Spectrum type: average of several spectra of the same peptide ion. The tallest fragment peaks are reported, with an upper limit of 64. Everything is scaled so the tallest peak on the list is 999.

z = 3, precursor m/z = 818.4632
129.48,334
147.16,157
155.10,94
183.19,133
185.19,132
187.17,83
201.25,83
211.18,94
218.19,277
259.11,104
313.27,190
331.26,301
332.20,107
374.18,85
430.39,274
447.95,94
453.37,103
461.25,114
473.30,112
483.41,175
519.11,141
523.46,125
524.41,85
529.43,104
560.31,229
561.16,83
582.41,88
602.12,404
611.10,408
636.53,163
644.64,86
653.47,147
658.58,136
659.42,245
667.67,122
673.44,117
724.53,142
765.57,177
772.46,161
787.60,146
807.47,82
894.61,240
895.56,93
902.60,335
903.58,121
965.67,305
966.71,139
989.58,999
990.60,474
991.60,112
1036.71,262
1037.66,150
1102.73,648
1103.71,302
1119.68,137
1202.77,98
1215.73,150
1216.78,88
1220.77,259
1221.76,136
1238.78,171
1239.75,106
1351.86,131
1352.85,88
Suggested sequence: KLAPILEEAATTLLSDEEVVIAK - 0.99
Molecular formula: C110H189N25O37
Share of listed intensity explained: 70%
Stretches of unproven order: K1-A3, P4-I5
Ions assigned:
y1 147.16
y2 218.19
y3 331.26
y4 430.39
y5 529.43
y6 658.58
y7 787.60
y8 902.60
y9 989.58
y10 1102.73
y11 1215.73
b3 313.27
b5 523.46
b6 636.53
b7 765.57
b8 894.61
b8^2 447.95
b9 965.67
b9^2 483.41
b10 1036.71
b10^2 519.11
b12 1238.78
b13 1351.86
y2-NH3 201.25
b11-H2O 1119.68
b12-H2O 1220.77
b12-H2O^2 611.10
b13-H2O^2 667.67
b8 iso1 895.56
y8 iso1 903.58
b9 iso1 966.71
y9 iso1 990.60
b10 iso1 1037.66
y10 iso1 1103.71
y11 iso1 1216.78
b12-H2O iso1 1221.76
b12 iso1 1239.75
b13 iso1 1352.85

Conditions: The sample is from Zea mays. Fragmentation mode: HCD. Fragment m/z values are accurate only to about 0.5.